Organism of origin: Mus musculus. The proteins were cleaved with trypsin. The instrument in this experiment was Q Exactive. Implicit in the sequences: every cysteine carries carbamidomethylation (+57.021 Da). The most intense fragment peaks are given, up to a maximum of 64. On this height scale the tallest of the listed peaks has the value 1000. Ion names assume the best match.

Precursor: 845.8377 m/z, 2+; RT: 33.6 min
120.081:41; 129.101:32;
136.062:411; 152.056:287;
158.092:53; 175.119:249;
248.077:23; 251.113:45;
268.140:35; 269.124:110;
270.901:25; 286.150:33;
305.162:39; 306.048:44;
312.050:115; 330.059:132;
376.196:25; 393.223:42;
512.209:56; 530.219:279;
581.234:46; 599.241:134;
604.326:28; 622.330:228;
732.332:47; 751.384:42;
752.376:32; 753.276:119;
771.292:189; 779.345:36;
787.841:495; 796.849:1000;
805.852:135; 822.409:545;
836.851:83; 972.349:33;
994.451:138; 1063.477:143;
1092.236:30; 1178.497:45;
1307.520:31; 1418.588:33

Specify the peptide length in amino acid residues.
14 amino acid residues.

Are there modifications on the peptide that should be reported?
Yes, the peptide is modified: phosphorylation on S5.

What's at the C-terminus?
Arginine, i.e. R.

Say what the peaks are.
175.119 (y1 +R) | 393.223 (y3 +AF) | 622.330 (y5 +TQ) | 751.384 (y6 +E) | 822.409 (y7 +A) | 994.451 (y9 +GD) | 581.234 (y10 2+ +S(+79.97)) | 286.150 (b2 +ER) | 530.219 (b4 +ED) | 158.092 (y1-NH3) | 305.162 (y2-NH3) | 376.196 (y3-NH3) | 604.326 (y5-H2O) | 1063.477 (y10-H3PO4) | 1178.497 (y11-H3PO4) | 732.332 (y13-H3PO4 2+) | 268.140 (b2-H2O) | 269.124 (b2-NH3) | 512.209 (b4-H2O) | 599.241 (b5-H3PO4) | 771.292 (b7-H3PO4) | 1418.588 (b13-H3PO4) | 796.849 (precursor-H3PO4 2+) | 120.081 (immonium F)

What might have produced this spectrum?
EREDS(+79.97)GDAETQAFR
Estimated confidence: very strong, 99%